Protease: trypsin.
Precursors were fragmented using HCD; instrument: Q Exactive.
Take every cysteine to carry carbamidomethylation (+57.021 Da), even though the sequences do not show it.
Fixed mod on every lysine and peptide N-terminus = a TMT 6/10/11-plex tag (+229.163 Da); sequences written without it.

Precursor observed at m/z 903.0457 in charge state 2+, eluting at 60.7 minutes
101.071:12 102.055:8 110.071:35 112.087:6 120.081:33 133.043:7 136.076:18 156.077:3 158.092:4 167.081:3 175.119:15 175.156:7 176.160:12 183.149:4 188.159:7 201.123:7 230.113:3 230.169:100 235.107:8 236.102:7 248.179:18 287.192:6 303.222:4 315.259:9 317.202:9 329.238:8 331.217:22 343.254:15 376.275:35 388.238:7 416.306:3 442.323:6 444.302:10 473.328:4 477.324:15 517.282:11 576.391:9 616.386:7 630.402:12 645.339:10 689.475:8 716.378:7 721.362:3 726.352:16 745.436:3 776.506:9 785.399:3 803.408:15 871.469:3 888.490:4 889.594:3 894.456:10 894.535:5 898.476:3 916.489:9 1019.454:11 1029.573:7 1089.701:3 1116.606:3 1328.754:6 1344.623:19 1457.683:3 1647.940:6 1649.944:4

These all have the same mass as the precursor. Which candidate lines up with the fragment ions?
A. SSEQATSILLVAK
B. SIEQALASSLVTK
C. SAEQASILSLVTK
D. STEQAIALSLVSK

SAEQASILSLVTK, option C.

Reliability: high, 99%
Interpreted peaks:
376.28: y1 +K
477.32: y2 +T
576.39: y3 +V
689.48: y4 +L
776.51: y5 +S
889.59: y6 +L
1089.70: y8 +SI
317.20: b1 +S
388.24: b2 +A
517.28: b3 +E
645.34: b4 +Q
716.38: b5 +A
803.41: b6 +S
916.49: b7 +I
1029.57: b8 +L
1116.61: b9 +S
1328.75: b11 +LV
785.40: b6-18
898.48: b7-18
894.54: precursor-17^2+
101.07: Q immonium
102.06: E immonium
230.17: cleaved tag